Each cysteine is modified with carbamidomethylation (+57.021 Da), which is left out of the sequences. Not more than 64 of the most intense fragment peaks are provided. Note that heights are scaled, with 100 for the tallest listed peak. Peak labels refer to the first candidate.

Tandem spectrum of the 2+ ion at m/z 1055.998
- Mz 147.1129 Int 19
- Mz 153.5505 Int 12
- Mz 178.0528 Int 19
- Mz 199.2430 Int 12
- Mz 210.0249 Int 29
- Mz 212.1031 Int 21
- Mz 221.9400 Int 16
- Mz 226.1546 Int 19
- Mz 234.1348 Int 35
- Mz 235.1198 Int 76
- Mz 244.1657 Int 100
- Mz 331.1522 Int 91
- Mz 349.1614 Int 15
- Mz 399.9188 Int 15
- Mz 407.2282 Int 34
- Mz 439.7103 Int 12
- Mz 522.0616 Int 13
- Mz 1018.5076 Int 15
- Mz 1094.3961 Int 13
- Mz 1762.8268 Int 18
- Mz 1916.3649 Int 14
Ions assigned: y1 (147.1129); y2 (244.1657); y3 (407.2282); y15 (1762.8268); b2 (235.1198); b3 (349.1614); y2-H2O (226.1546); b3-H2O (331.1522); internal-PN (212.1031)
Candidates, best first: {"HPNPVFTANDGYDLYYPK": "90%"}
Modifications: none; Chemical formula: C99H135N23O29; Theoretical neutral mass: 2109.9796 Da; Cleavages seen: 5 of 17; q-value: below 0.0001; From protein: Large ribosomal subunit protein bL21m (LtaPh_1407700, A0A640KH80); Measured neutral mass: 2109.981 Da; Residues the ladder does not order: H1-P2, P4-Y15

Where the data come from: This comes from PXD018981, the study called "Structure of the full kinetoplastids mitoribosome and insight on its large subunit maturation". Species in the dataset: Leishmania tarentolae and Trypanosoma cruzi cruzi. The sample was digested using trypsin. MS used: Q Exactive.